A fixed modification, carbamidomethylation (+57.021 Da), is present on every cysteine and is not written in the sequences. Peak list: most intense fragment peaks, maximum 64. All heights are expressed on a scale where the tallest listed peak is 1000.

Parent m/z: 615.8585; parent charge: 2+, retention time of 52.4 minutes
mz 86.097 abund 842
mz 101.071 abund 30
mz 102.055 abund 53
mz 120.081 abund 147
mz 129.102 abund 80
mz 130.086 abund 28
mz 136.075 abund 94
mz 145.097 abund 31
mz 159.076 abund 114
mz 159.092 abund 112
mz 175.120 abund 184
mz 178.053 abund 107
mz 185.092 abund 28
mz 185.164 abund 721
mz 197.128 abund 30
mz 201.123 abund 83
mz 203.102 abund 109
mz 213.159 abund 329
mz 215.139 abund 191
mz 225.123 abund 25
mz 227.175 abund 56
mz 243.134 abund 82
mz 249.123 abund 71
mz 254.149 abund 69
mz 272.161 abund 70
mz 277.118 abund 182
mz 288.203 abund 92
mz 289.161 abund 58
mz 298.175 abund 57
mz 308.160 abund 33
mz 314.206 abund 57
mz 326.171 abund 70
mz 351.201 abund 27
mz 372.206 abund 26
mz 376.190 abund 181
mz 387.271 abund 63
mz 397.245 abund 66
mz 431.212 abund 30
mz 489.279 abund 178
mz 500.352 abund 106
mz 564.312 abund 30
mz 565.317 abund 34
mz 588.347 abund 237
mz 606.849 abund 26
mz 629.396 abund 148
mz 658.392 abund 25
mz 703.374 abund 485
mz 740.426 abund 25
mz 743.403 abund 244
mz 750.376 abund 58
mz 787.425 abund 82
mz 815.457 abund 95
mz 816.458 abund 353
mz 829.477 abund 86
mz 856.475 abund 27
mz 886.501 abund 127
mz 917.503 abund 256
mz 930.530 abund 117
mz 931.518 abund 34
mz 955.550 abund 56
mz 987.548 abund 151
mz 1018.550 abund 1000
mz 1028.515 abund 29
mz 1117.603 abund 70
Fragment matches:
ion	m/z
imm L/I	86.097
y_1	175.120
internal TT-H2O	185.092
a_2	185.164
internal TL-H2O	197.128
internal VT	201.123
internal TT	203.102
b_2	213.159
internal TL	215.139
y_3	289.161
b_3	314.206
y_4	376.190
b_4-H2O	397.245
internal TTLD	431.212
y_5	489.279
y_6	588.347
precursor-H2O^2	606.849
y_7	703.374
y_8	816.458
y_9	917.503
y_10	1018.550
y_11	1117.603
Match: IVTTLDVLSGGR
Estimated confidence: 0.99
Mods: none
Formula: C53H95N15O18
Theoretical neutral mass: 1229.6980 Da
Matched intensity: 63%
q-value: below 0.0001
Protein match: Monooxygenase (RAM_17035, A0A9R0U8T2)
Location: 95-106

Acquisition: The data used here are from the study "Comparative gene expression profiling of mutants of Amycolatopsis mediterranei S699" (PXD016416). Sampled organism(s): Amycolatopsis mediterranei S699. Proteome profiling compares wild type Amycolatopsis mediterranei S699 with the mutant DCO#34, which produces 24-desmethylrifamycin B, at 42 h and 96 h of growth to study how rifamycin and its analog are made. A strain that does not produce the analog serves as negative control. Sample conditions: material: cells. Digested with trypsin. The spectra were recorded on Q Exactive.